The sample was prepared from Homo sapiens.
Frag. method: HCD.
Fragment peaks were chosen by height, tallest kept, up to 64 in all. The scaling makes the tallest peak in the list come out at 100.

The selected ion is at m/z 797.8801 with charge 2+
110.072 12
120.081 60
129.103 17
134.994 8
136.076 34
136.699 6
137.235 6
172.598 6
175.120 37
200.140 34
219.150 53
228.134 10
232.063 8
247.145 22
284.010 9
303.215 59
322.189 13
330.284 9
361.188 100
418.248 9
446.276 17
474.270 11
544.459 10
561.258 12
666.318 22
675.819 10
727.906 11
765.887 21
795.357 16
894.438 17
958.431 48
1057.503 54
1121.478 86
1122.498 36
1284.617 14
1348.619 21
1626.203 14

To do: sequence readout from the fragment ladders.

Since the precursor at m/z 797.8801 has charge 2+, its neutral mass is 1593.746 Da.

y ions: C-terminus first, starting mass water plus a proton (19.018):
y1 175.120: +156.102 = R
y2 303.215: +128.095 = K
y3 418.248: +115.033 = D
y5 666.318: +248.070 = tentatively M(+15.99) + T, order unknown
y6 795.357: +129.039 = E
y7 958.431: +163.074 = Y
y8 1121.478: +163.047 = Y
y10 1348.619: +227.141 = tentatively A + R, or L/I + N, or Q + V, order unknown
End of the y ladder to MH+: 246.13 = tentatively F + V, order unknown

b ions: N-terminus first, starting mass one proton (1.007):
b2 247.145: +246.138 = tentatively F + V, order unknown
b3 361.188: +114.043 = N
b4 474.270: +113.082 = L/I

So far the sequence reads [246.138]NLYYE[248.070]DKR, with masses in place of the unread parts. L stands for leucine or isoleucine, which have the same mass.

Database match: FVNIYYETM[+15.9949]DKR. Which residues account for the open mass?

246.138: FV, 246.137 by calculation
248.070: TM[+15.9949], 248.083 by calculation
The peptide's calculated mass is 1593.750 Da.

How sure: 99%
Ions assigned: 361.188: b3; 1121.478: y8; 120.081: imm(F); 303.215: y2; 1057.503: y8-CH4SO; 219.150: a2; 958.431: y7; 175.120: y1; 200.140: int NI-CO; 136.076: imm(Y); 247.145: b2; 666.318: y5; 765.887: prec-CH4SO^2+; 1348.619: y10; 446.276: a4; 894.438: y7-CH4SO; 795.357: y6; 1284.617: y10-CH4SO; 561.258: y8^2+; 474.270: b4; 228.134: int NI; 418.248: y3